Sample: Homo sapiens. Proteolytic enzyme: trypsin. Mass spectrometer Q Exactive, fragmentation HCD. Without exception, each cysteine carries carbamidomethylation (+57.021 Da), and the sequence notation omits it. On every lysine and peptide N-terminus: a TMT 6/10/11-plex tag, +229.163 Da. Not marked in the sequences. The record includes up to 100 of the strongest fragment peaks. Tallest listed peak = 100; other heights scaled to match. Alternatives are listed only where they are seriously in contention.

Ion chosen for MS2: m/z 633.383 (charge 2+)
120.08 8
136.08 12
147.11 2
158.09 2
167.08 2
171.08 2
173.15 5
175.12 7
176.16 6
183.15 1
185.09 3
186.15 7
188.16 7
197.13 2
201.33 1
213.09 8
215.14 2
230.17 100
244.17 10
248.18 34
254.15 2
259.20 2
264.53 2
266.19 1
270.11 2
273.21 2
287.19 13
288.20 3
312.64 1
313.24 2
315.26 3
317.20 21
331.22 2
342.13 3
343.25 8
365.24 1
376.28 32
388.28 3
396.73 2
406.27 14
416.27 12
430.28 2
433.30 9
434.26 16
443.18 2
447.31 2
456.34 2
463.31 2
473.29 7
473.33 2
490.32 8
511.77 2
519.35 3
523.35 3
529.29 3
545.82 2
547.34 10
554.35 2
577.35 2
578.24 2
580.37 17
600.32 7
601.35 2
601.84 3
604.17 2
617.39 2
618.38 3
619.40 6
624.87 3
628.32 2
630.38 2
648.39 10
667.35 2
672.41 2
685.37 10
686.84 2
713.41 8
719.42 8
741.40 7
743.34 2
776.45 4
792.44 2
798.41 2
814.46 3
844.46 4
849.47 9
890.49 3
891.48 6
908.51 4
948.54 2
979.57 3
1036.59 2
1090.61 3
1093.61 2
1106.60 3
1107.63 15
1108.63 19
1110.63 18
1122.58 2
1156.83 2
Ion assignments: y1 (376.28), y2 (490.32), y3 (618.38), y4 (719.42), y6 (979.57), b1 (287.19), b2 (434.26), b3 (547.34), b4 (648.39), b5 (776.45), b6 (890.49), y2-NH3 (473.29), y3-NH3 (601.35), b4-H2O (630.38), a1 (259.20), a2 (406.27), a3 (519.35), prec-NH3^2 (624.87), F immonium (120.08), intact tag (230.17)
Plausible peptides:
#1 GFLTQNK, very high, 99%
Modifications: only the fixed ones
Molecular formula: C52[13C]8H98N12[15N]2O15
Theoretical neutral mass: 1264.7545 Da
Bonds covered: 6 of 6
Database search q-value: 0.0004
Protein match: Four and a half LIM domains protein 5 (FHL5, Q5TD97)
Position in protein: 263-269
Order not fixed by the main ion series: none
Likely interfering peptide: SVGPDFGK, 2+, precursor 632.87. Ions: b2 (416.27), y2 (433.30), y3 (580.37), b5 (685.37), y6 (849.47), y7 (948.54)